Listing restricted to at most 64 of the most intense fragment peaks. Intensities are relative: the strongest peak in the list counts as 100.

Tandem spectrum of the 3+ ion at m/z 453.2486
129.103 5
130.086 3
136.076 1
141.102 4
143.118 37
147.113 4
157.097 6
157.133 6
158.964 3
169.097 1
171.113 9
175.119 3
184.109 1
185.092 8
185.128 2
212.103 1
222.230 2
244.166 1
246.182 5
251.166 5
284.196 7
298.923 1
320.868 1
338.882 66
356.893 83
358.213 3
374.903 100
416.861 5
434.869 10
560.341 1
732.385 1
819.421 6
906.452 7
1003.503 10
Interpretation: GILAPSSGDGKEVK [99%]
Mods: none
Chemical formula: C58H100N16O21
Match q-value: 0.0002
Protein's organism: Verticillium dahliae
Measured neutral mass: 1356.724 Da
Order taken from the database: G1-I2, G8-D9, G10-E12
Peak annotations:
129.103 5 y1-18
130.086 3 y1-17
136.076 1 unassigned
141.102 4 unassigned
143.118 37 a2
147.113 4 y1
157.097 6 unassigned
157.133 6 unassigned
158.964 3 unassigned
169.097 1 unassigned
171.113 9 b2
175.119 3 unassigned
184.109 1 unassigned
185.092 8 unassigned
185.128 2 unassigned
212.103 1 unassigned
222.230 2 unassigned
244.166 1 unassigned
246.182 5 y2
251.166 5 unassigned
284.196 7 b3
298.923 1 unassigned
320.868 1 unassigned
338.882 66 unassigned
356.893 83 unassigned
358.213 3 unassigned
374.903 100 unassigned
416.861 5 unassigned
434.869 10 unassigned
560.341 1 y5
732.385 1 y7
819.421 6 y8
906.452 7 y9
1003.503 10 y10

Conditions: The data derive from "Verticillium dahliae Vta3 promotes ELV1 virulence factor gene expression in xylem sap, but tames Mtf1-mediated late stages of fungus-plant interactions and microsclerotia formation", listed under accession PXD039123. The analysed material came from Verticillium dahliae JR2. Sample details: strain: JR2; material: mycelium; medium: potato dextrose medium; time: 5 days growth; extract: GFP-Trap pull-down eluate. Protein cleavage by trypsin. The experiment used Q Exactive HF as its mass spectrometer. Multiply charged fragments may be listed at their singly charged m/z, since the data were charge-deconvoluted.